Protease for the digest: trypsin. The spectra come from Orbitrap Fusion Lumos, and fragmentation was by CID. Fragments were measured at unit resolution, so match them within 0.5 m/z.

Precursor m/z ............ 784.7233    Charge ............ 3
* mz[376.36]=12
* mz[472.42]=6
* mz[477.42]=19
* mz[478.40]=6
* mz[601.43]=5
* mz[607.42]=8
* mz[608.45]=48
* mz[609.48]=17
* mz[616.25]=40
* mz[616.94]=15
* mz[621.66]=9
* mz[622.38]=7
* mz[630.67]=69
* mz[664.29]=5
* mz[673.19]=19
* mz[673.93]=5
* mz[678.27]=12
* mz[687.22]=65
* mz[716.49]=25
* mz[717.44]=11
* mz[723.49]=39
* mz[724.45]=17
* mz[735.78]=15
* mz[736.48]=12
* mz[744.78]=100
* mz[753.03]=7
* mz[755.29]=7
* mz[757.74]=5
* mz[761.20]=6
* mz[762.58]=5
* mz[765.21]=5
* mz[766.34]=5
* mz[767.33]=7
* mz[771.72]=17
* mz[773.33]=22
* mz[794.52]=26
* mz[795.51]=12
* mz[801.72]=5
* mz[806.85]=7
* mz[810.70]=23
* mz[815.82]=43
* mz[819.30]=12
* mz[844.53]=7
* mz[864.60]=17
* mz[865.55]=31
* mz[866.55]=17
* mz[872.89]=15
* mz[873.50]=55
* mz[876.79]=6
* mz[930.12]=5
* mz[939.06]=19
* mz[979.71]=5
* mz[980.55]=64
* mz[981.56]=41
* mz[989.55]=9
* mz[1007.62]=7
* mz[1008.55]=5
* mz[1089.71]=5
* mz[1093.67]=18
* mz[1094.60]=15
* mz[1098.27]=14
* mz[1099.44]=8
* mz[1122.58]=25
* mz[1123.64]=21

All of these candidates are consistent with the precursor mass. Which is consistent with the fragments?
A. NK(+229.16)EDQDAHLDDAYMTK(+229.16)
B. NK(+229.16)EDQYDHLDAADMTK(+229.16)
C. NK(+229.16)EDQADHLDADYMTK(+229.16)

B = NK(+229.16)EDQYDHLDAADMTK(+229.16). Matching b and y ions: 12 for A, 24 for B and 12 for C.

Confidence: very strong
Annotated peaks: 376.36 = y1; 477.42 = y2; 608.45 = y3; 723.49 = y4; 794.52 = y5; 865.55 = y6; 980.55 = y7; 1093.67 = y8; 616.25 = y9++; 819.30 = y12++; 876.79 = y13++; 472.42 = b2; 601.43 = b3; 716.49 = b4; 844.53 = b5; 1007.62 = b6; 1122.58 = b7; 630.67 = b8++; 687.22 = b9++; 744.78 = b10++; 815.82 = b12++; 872.89 = b13++; 478.40 = y2 13C; 609.48 = y3 13C; 717.44 = b4 13C; 724.45 = y4 13C; 795.51 = y5 13C; 866.55 = y6 13C; 981.56 = y7 13C; 1008.55 = b6 13C; 1094.60 = y8 13C; 1123.64 = b7 13C